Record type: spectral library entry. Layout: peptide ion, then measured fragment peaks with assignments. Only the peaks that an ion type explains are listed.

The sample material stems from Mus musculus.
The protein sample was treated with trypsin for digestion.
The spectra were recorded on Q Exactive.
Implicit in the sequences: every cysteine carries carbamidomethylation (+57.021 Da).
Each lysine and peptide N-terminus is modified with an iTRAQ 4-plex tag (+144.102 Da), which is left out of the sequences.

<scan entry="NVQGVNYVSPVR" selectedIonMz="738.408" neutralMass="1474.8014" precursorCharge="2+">
<mz>136.076 145.109 169.134 175.119 197.129 228.134 231.157 259.152 330.225 354.213 358.221 371.240 441.245 458.272 486.279 543.302 557.338 642.370 720.405 756.411 817.422 834.447 919.477 933.515 990.536 1100.585 1101.571 1118.595 1217.663</mz>
<intensity>89 294 77 390 95 102 170 1000 219 365 386 193 220 254 262 258 105 121 146 187 84 317 110 148 858 92 241 617 468</intensity>
<label>"imm. Y" "whole tag" "int(PV-28)" "y1" "int(PV)" "int(VQ)" "a1" "b1" "a2" "y3-17" "b2" "y3" "y4-17" "y4" "b3" "b4" "y5" "b5" "y6" "b6" "y7-17" "y7" "b7" "y8" "y9" "y10-18" "y10-17" "y10" "y11"</label>
</scan>
P(correct): 99%

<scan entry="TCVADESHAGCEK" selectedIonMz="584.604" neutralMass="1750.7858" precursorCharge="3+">
<mz>110.071 145.108 246.155 291.215 406.187 420.258 477.263 505.256 576.290 580.288 637.311 691.319 708.347 820.362 889.385 907.394</mz>
<intensity>1000 257 192 568 225 159 120 334 221 185 653 482 829 296 227 229</intensity>
<label>"imm. H" "whole tag" "b1" "y1" "b2" "y2" "a3" "b3" "b4" "y3" "y4" "b5" "y5" "b6" "b7-18" "b7"</label>
</scan>
P(correct): 99%